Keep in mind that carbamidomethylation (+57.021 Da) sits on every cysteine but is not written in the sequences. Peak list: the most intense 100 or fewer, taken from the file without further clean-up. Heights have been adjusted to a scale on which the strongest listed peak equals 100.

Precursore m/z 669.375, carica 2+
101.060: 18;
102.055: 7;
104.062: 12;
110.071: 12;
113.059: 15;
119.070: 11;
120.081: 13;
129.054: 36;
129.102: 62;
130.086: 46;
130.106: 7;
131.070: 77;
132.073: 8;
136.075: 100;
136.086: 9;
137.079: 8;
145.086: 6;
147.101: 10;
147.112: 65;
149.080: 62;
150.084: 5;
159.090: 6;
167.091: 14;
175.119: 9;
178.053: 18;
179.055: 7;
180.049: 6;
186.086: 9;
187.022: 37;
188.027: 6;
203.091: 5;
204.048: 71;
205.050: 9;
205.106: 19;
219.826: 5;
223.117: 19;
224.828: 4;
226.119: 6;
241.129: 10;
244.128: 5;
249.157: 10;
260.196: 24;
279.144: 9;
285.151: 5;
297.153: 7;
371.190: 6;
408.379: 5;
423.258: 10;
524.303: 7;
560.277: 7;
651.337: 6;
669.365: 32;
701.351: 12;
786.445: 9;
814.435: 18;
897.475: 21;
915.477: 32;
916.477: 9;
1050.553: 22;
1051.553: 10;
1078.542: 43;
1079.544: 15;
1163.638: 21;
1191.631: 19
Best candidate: STIRENITYLK
Chance of being right: 99%
Next best: none found
PTMs: none
Elemental formula: C59H100N16O19
Theoretical neutral mass: 1336.7351 Da
Matched intensity: 50%
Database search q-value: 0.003
From protein: Acetyl-CoA carboxylase 2 (ACACB, O00763)
Position in protein: 2397-2407
Fragment assignments: 136.075 = imm. Y, 147.112 = y1, 129.102 = y1-H2O, 130.086 = y1-NH3, 1078.542 = b9, 915.477 = b8, 669.365 = parent²⁺, 260.196 = y2, 1050.553 = a9, 897.475 = b8-H2O, 1163.638 = a10, 1191.631 = b10, 814.435 = b7, 1079.544 = b9 M+1, 701.351 = b6, 423.258 = y3, 1051.553 = a9 M+1, 916.477 = b8 M+1, 786.445 = a7, 137.079 = imm. Y M+1, 102.055 = imm. E, 524.303 = y4, 130.106 = y1-H2O M+1, 285.151 = b5-H2O²⁺

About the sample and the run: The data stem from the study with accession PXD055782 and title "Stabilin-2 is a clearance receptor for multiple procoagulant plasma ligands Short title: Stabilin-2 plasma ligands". Source species: Homo sapiens. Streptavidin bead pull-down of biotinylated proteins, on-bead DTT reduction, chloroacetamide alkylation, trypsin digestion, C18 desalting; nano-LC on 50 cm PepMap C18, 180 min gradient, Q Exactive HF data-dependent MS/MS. For digestion, trypsin was used. For these spectra the fragmentation method was HCD.